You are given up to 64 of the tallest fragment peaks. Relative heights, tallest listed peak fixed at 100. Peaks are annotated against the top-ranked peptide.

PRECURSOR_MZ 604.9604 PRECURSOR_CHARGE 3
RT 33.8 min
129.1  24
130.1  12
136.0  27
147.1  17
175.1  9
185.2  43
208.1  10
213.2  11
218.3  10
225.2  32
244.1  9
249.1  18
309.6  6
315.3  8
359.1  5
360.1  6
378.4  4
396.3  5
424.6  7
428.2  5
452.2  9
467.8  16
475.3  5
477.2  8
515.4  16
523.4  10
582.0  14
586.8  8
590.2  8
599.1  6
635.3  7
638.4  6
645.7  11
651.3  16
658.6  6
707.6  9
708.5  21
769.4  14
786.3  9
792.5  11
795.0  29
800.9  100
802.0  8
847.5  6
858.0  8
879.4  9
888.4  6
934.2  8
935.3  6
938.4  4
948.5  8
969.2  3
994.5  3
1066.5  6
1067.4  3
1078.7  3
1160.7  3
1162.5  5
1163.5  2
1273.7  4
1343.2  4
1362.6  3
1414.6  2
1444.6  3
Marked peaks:
ion	m/z
y1 +K	147.1
y2 +A	218.3
y4 +FS	452.2
y5 +A	523.4
y6 +Q	651.3
y8 +LD	879.4
y9 +D	994.5
y11++ +QF	635.3
y13++ +YR	795.0
b2 +SH	225.2
b7	934.2
b7++	467.8
b9 +LD	1162.5
b9++	582.0
b10++ +Q	645.7
y1-H2O	129.1
b8-H2O++	515.4
b10-NH3	1273.7
a3	360.1
y13-NH3++ or y13-H2O++	786.3
precursor-H2O+++	599.1
Imm-Y	136.0
b9 iso1	1163.5
Ranked matches:
1) SHYRQFDLDQAFSAK | 0.99
Calculated monoisotopic mass: 1811.8591 Da; Precursor error: +0.2 ppm; Matched intensity: 41%; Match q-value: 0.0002

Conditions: The peptides result from digestion with trypsin. The fragmentation method was HCD, and the measurements were made on Orbitrap Fusion. Fragment m/z values are accurate only to about 0.5.